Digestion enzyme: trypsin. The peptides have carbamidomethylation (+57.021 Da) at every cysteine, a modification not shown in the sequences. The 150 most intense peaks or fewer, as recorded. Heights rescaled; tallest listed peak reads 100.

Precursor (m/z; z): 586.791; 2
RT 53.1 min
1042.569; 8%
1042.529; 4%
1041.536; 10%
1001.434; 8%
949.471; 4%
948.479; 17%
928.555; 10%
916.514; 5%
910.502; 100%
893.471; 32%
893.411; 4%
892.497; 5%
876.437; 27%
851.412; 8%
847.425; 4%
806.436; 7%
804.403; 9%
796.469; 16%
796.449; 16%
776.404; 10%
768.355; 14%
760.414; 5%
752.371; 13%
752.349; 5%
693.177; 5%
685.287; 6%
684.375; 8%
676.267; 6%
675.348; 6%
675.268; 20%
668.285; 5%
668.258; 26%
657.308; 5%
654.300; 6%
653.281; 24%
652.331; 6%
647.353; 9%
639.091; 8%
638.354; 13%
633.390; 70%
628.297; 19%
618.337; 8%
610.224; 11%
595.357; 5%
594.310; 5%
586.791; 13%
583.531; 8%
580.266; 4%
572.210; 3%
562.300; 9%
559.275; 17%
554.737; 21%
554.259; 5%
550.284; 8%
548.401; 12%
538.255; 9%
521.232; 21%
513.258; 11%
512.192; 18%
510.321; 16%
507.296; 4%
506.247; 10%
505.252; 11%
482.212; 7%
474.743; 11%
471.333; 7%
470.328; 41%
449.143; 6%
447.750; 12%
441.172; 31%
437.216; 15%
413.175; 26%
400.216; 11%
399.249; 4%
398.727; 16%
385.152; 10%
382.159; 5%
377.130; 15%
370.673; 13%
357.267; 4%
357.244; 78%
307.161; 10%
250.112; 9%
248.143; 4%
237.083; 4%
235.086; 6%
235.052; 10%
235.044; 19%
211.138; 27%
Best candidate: MMNYYLPLK
Confidence: 99%
Elemental formula: C55H85N11O13S2 | Backbone bonds with an ion: 6 of 8 | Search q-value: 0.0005 | Measured neutral mass: 1171.567 Da | Specificity: one end was not made by the enzyme | Residues the ladder does not order: P7-K9
Interpreted peaks: 357.244 = y3, 377.130 = b3, 398.727 = y6(2+), 441.172 = int NYY, 470.328 = y4, 471.333 = y4 M+1, 554.259 = int NYYL, 572.210 = int MNYY, 586.791 = precursor(2+), 633.390 = y5, 796.469 = y6, 893.471 = y7-NH3, 910.502 = y7, 1041.536 = y8